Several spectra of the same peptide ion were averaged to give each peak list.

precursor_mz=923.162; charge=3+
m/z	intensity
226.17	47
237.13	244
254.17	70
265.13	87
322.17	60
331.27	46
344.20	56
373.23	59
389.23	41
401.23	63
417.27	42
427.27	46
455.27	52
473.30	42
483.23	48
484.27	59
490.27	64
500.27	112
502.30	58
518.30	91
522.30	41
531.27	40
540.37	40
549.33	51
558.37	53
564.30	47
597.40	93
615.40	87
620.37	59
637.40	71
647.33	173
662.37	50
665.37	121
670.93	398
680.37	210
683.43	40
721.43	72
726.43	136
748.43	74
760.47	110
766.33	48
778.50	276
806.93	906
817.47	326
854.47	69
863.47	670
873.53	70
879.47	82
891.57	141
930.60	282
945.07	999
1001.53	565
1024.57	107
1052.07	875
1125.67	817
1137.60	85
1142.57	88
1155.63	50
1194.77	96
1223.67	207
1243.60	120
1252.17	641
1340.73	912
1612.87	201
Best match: TYGPVFTLYLGSQPTVILHGYEAIK
Estimated probability: 99%
PTMs: none; Elemental formula: C132H199N29O36; Intensity explained: 77%; Cleavages seen: 14 of 24; Species: Rattus norvegicus; Residues whose order the peaks leave open: T1-Y2, P4-V5, Y9-L10, S12-Q13, P14-T15, V16-I17, G20-E22, A23-K25
Ion assignments: a2 (237.13), b2 (265.13), b3 (322.17), y3 (331.27), b4-H2O (401.23), b5-H2O (500.27), b5 (518.30), a6 (637.40), b6-H2O (647.33), b6 (665.37), y12++ (670.93), y6 (680.37), b7-H2O (748.43), b7 (766.33), y14++ (778.50), y15++ (806.93), y7 (817.47), b8 (879.47), y8 (930.60), y17++ (945.07), y18++ (1001.53), b9-H2O (1024.57), y19++ (1052.07), y20++ (1125.67), b10-H2O (1137.60), y10 (1142.57), b10 (1155.63), y22++ (1223.67), y23++ (1252.17), y12 (1340.73), y15 (1612.87)

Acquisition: organism=Rattus norvegicus. Fragmentation used: CID. Fragment tolerance: 0.5 m/z.